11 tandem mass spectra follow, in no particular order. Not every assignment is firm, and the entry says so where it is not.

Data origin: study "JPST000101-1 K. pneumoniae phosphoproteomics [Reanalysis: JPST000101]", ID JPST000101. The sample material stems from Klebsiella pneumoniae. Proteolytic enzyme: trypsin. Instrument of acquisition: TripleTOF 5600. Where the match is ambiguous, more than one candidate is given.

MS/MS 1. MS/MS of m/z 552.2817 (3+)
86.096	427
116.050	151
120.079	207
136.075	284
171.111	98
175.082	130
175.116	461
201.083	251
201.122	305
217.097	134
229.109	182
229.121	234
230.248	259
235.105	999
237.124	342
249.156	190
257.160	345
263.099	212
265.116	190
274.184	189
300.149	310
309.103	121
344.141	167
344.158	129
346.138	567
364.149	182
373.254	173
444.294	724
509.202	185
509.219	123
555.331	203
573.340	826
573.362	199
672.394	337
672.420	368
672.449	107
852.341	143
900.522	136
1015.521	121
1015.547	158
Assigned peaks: 175.116 is y1; 274.184 is y2; 373.254 is y3; 444.294 is y4; 573.340 is y5; 672.394 is y6; 900.522 is y8; 1015.547 is y9; 263.099 is b2; 364.149 is b3; 257.160 is y2-NH3; 555.331 is y5-H2O; 346.138 is b3-H2O; 509.202 is b4-H2O; 852.341 is b7-H2O; 235.105 is a2; 171.111 is internal AV; 237.124 is internal TY-CO; 265.116 is internal TY; 86.096 is L/I immonium; 120.079 is F immonium; 136.075 is Y immonium
Call: DFTYIDDIVEAVVR
Reliability: confident, 99%
Precursor mass error: -1.0 ppm

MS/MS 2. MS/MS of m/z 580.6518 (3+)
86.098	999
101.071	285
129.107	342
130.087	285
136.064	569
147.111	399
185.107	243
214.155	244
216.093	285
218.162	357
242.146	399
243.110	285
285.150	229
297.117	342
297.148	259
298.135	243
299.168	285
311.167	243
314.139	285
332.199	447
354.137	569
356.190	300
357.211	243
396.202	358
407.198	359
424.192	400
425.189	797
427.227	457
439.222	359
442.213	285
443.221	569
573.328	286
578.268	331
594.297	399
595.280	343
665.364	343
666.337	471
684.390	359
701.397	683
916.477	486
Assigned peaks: 147.111 is y1; 332.199 is y3; 573.328 is y5; 701.397 is y6; 916.477 is y8; 442.213 is b5; 130.087 is y1-NH3; 443.221 is y4-NH3; 297.117 is b3-NH3; 354.137 is b4-NH3; 424.192 is b5-H2O; 594.297 is b7-H2O; 595.280 is b7-NH3; 101.071 is a1; 243.110 is internal QN; 356.190 is internal LQN; 357.211 is internal GVLS; 427.227 is internal LQNA; 86.098 is L/I immonium
Call: QANGALGVLSQQLQNAK
Reliability: fairly confident, 90%
Precursor mass error: +0.6 ppm

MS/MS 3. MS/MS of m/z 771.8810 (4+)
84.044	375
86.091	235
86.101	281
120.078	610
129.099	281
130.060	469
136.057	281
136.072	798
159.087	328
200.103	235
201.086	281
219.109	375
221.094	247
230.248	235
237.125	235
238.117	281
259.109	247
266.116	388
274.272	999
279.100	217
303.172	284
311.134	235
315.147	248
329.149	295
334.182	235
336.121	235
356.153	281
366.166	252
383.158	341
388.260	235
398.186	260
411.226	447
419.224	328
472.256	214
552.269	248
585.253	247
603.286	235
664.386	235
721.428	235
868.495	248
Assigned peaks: 388.260 is y4; 721.428 is y7; 868.495 is y8; 221.094 is b2; 84.044 is E-H2O immonium
Call: YGYDISGPATTAQEAIQWTYFGYLAAVK
Reliability: tentative, 60%

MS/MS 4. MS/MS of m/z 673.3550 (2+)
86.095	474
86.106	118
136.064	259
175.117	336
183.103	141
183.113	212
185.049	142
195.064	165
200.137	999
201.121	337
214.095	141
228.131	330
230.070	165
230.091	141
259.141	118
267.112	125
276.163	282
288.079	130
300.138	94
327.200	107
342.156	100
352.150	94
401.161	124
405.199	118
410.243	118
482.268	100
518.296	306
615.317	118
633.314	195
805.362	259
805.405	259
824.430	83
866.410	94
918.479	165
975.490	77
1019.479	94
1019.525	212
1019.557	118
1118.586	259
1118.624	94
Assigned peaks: 175.117 is y1; 276.163 is y2; 405.199 is y3; 518.296 is y4; 633.314 is y5; 805.362 is y7; 1019.479 is y9; 228.131 is b2; 327.200 is b3; 259.141 is y2-NH3; 410.243 is b4-H2O; 200.137 is a2; 201.121 is internal VT; 288.079 is internal GDD; 401.161 is internal IGDD; 86.095 is L/I immonium
Call: NIVTIGDDIETR
Reliability: confident, 99%
Precursor mass error: +5.2 ppm

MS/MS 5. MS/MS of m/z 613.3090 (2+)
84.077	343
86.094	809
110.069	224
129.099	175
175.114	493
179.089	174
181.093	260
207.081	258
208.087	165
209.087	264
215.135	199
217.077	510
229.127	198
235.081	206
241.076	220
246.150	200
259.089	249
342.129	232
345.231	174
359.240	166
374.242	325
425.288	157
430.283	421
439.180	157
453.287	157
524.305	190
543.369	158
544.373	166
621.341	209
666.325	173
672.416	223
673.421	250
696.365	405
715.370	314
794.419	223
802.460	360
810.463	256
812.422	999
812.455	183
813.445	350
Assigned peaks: 359.240 is y3; 430.283 is y4; 543.369 is y5; 672.416 is y6; 229.127 is y2-NH3; 86.094 is L/I immonium
Call: [Gln->pyro-Glu]-QPSEEELAIAR
Reliability: fairly confident, 90%
Precursor mass error: +3.9 ppm

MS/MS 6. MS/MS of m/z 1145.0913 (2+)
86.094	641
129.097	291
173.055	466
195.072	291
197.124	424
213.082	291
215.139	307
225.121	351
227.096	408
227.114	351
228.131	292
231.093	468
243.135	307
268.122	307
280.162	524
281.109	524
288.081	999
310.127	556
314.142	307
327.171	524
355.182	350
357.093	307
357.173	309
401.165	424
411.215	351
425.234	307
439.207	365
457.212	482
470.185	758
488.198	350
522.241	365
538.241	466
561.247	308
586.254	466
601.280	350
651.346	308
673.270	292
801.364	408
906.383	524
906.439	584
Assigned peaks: 173.055 is b2; 288.081 is b3; 401.165 is b4; 488.198 is b5; 601.280 is b6; 561.247 is y5-H2O; 470.185 is b5-H2O; 357.173 is internal ELN; 673.270 is internal PETEES; 86.094 is L/I immonium
Call: DGDISILELNVTLPETEESKS
Reliability: fairly confident, 90%
Precursor mass error: +17.9 ppm
Organism: Klebsiella pneumoniae

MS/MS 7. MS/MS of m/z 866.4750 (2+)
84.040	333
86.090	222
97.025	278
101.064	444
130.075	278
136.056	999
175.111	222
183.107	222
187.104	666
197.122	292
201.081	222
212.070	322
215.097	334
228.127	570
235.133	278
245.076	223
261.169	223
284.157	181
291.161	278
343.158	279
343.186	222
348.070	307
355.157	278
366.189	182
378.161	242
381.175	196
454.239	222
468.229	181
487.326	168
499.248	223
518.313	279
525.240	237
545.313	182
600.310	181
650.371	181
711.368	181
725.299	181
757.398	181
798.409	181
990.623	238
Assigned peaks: 487.326 is y4; 343.158 is b3; 499.248 is b5; 725.299 is b7-NH3; 187.104 is a2
Call: DVQVGQDVYLQLLNK
Reliability: tentative, 60%

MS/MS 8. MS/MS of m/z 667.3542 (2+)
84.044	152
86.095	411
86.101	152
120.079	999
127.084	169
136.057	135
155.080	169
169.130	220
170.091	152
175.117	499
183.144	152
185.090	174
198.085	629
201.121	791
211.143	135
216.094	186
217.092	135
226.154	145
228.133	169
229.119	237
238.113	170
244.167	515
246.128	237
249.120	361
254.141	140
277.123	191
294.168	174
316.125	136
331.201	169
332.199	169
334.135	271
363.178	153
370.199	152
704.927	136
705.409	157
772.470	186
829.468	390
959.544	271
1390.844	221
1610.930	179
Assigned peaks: 244.167 is y2; 331.201 is y3; 772.470 is y7; 829.468 is y8; 229.119 is b2; 201.121 is a2; 84.044 is E-H2O immonium; 86.095 is L/I immonium; 120.079 is F immonium
Call: DLFEGLLNTSPK
Reliability: fairly confident, 90%
Precursor mass error: +1.0 ppm

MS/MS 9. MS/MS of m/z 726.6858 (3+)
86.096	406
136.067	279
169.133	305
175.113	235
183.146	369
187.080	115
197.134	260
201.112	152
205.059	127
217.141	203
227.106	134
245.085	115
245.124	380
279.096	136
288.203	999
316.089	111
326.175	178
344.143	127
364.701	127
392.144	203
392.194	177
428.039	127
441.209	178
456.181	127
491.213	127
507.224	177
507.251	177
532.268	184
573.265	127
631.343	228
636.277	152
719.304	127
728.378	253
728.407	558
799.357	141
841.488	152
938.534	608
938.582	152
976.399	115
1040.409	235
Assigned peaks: 288.203 is y2; 532.268 is y4; 631.343 is y5; 728.407 is y6; 364.701 is y6++; 841.488 is y7; 938.534 is y8; 326.175 is internal PVE; 392.144 is internal FDE; 507.224 is internal PFFD; 86.096 is L/I immonium
Call: LSPFFDEM[Oxidation]GAEPLPVEDIR
Reliability: fairly confident, 90%
Precursor mass error: +0.2 ppm

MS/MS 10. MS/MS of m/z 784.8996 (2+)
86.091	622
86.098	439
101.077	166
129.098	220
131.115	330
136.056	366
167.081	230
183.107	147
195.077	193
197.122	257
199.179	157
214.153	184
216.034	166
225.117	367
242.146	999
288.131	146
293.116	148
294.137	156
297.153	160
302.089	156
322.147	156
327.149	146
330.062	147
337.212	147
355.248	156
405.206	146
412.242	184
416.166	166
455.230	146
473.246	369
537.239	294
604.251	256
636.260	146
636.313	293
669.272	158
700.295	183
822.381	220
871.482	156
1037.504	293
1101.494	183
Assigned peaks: 537.239 is y5; 700.295 is y6; 242.146 is b2; 822.381 is y7-CH4SO; 214.153 is a2; 86.098 is L/I immonium
Call: IQLIGGTWYGGEM[Oxidation]K
Reliability: tentative, 60%

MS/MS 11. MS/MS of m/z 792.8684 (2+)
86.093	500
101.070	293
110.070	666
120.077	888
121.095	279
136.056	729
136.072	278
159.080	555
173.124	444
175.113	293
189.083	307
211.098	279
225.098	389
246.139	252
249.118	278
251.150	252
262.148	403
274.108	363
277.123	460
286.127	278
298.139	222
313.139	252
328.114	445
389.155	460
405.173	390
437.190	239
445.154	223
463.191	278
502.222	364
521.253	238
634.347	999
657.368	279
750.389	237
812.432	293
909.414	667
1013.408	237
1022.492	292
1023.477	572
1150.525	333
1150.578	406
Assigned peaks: 262.148 is y2; 521.253 is y4; 1022.492 is y8; 1150.525 is y10
Call: SAFEGALC[Carbamidomethyl]DLC[Carbamidomethyl]VSR
Reliability: fairly confident, 90%
Precursor mass error: +9.5 ppm